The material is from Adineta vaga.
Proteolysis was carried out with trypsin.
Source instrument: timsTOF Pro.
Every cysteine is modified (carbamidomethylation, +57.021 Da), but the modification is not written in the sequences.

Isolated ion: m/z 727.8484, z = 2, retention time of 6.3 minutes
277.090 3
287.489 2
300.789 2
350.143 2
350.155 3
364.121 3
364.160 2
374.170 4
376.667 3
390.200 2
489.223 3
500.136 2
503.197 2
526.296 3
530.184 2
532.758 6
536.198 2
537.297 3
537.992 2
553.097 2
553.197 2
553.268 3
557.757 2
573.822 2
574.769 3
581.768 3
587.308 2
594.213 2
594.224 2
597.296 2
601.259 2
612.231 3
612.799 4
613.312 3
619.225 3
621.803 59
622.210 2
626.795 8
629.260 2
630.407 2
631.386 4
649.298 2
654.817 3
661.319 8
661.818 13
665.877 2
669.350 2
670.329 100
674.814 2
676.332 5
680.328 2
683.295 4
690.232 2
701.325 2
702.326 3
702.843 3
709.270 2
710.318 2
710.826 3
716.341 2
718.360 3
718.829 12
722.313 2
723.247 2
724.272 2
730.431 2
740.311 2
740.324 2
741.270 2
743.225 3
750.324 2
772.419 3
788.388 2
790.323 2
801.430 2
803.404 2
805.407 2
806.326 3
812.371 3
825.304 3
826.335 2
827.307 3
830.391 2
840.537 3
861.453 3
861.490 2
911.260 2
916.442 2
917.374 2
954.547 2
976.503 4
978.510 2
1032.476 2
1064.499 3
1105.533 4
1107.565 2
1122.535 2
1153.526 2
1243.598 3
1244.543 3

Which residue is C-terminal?
K (lysine).

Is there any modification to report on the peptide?
The answer is no.

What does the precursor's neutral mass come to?
(m/z − 1.00728) × 2 = 1453.682 Da.

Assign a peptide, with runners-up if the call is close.
DPHEDETKLNEK [high]

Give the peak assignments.
b3 (350.143) | int PHE (364.160) | y3 (390.200) | y9(2+) (553.268) | b5 (594.213) | y10-H2O(2+) (612.799) | y10(2+) (621.803) | y5 (631.386) | y11-H2O(2+) (661.319) | y11-NH3(2+) (661.818) | y11(2+) (670.329) | p-H2O(2+) (718.829) | b6 (723.247) | y7 (861.453) | y8 (976.503) | y9 (1105.533)

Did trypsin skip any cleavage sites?
1 left uncut: after K8.

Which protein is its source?
Dihydropyrimidine dehydrogenase [NADP(+)] (B2ZF83), residues 182 to 193; it is shared, with other genes numbering 1.

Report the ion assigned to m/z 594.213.
m/z 594.213 is due to b5, that is, the first 5 residues (DPHED), charge 1+.